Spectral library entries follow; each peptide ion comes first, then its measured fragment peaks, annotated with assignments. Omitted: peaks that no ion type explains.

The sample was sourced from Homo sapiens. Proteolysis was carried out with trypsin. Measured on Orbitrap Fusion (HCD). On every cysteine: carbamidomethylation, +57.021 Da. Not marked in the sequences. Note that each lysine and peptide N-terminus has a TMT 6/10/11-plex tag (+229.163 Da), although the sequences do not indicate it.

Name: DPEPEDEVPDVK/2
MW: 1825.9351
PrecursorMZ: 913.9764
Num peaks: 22
227.10 13 PE internal
230.17 100 intact tag
312.16 4 VPD internal
342.13 12 PED internal
345.20 98 b(1)
376.27 52 y(1)
442.25 7 b(2)
471.17 15 EPED internal
475.34 71 y(2)
543.30 18 a(3)
571.29 34 b(3)
687.42 85 y(4)
697.26 8 PEPEDE internal
786.48 10 y(5)
797.39 5 b(5)
1030.56 6 y(7)
1041.45 31 b(7)
1112.52 7 a(8)
1140.52 20 b(8)
1256.67 18 y(9)
1352.59 15 b(10)
1482.75 13 y(11)
Est. probability: 99%

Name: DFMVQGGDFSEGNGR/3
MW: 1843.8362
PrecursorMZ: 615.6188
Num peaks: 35
120.08 60 imm F
158.09 10 y(1)-NH3
175.12 11 y(1)
186.09 3 QG internal
189.09 3 SE-CO internal
207.11 3 FS-CO internal
215.11 5 y(2)-NH3
217.08 3 SE internal
228.13 3 VQ internal
230.08 6 GGD internal
230.17 24 intact tag
232.14 5 y(2)
235.11 8 FS internal
329.15 3 y(3)-NH3
345.20 21 b(1)
358.14 3 QGGD internal
386.18 4 y(4)-NH3
403.20 28 y(4)
464.27 14 a(2)
492.27 67 b(2)
514.24 4 y(5)-H2O
532.25 14 y(5)
595.31 21 a(3)
601.26 3 y(6)-H2O
619.28 37 y(6)
623.31 100 b(3)
722.37 31 b(4)
766.35 21 y(7)
850.43 5 b(5)
881.38 6 y(8)
938.40 5 y(9)
995.42 24 y(10)
1079.50 8 b(8)
1106.45 8 y(11)-NH3
1123.48 3 y(11)
Est. probability: 99%

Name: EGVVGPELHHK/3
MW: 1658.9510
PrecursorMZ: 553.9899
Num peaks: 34
155.08 4 GP internal
199.11 3 PE-CO internal
223.16 3 LH-CO internal
227.10 7 PE internal
230.17 43 intact tag
247.13 2 HH-CO internal
251.15 7 LH internal
257.17 36 y(2) 2+
275.13 5 HH internal
284.12 7 GPE internal
325.70 23 y(3) 2+
331.22 3 a(1)
359.21 8 b(1)
376.28 74 y(1)
382.24 7 y(4) 2+
416.23 11 b(2)
487.31 16 a(3)
495.28 4 y(6) 2+
513.33 100 y(2)
515.30 47 b(3)
523.80 6 y(7) 2+
586.37 3 a(4)
614.37 29 b(4)
650.40 17 y(3)
671.39 49 b(5)
763.49 3 y(4)
869.49 19 a(7)
897.49 58 b(7)
982.57 11 a(8)
989.57 3 y(6)
1010.57 26 b(8)
1046.60 5 y(7)
1119.64 4 a(9)
1147.62 6 b(9)
Est. probability: 99%

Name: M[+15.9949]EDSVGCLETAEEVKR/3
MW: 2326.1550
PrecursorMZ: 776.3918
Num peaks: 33
133.04 10 imm C(cam)
175.12 23 y(1)
230.17 46 intact tag
316.23 7 y(3) 2+
380.75 7 y(4) 2+
442.25 3 b(2)-CH4SO
480.79 4 y(6) 2+
515.35 4 y(2)-NH3
531.31 13 y(7) 2+
557.27 15 b(3)-CH4SO
595.83 4 y(8) 2+
614.41 5 y(3)-NH3
631.44 4 y(3)
644.31 8 b(4)-CH4SO
708.31 4 b(4)
755.06 100 precursor-CH4SO 3+
760.90 7 y(11) 2+
800.40 7 b(6)-CH4SO
810.43 4 y(12) 2+
853.95 11 y(13) 2+
864.40 5 b(6)
872.50 4 y(5)-NH3
889.53 5 y(5)
911.46 4 y(14) 2+
960.43 9 b(7)-CH4SO
975.98 6 y(15) 2+
1044.58 6 y(7)-NH3
1061.61 9 y(7)
1073.51 4 b(8)-CH4SO
1173.62 3 y(8)-NH3
1190.65 9 y(8)
1463.76 3 y(10)
1520.80 9 y(11)
Est. probability: 99%